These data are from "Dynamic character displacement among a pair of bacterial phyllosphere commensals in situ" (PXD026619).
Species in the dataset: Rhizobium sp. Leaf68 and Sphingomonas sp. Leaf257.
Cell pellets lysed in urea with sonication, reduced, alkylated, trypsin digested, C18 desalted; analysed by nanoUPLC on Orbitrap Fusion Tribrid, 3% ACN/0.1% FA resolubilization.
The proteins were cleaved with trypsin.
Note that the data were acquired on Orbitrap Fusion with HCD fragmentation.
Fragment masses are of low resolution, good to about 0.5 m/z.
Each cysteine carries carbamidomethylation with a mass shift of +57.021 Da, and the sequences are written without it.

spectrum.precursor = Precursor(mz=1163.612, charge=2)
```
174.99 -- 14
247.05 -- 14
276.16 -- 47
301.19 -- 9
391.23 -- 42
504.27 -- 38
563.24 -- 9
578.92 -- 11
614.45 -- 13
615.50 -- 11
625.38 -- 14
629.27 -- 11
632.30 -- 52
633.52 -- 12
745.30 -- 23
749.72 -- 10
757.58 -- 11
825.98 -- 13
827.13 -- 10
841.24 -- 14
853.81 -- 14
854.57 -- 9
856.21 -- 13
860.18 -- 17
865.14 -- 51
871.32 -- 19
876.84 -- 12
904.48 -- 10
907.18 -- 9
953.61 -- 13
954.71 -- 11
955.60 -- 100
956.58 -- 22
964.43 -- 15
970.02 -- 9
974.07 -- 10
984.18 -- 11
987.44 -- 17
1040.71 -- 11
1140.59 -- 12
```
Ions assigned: 174.99 [y1]; 247.05 [b2]; 276.16 [y2]; 391.23 [y3]; 504.27 [y4]; 629.27 [b6-NH3]; 632.30 [y5]; 745.30 [y6]; 871.32 [b8-NH3]; 953.61 [y17-H2O^2]; 955.60 [y8]; 956.58 [y8 iso1]; 987.44 [b9]; 1040.71 [y19^2]; 1140.59 [y10]
Top hit: VFVGENQNVQAGQPLLQIDTR (99%)
Mods: none
Formula: C101H164N30O33
Intensity explained: 57%
Backbone bonds with an ion: 10 of 20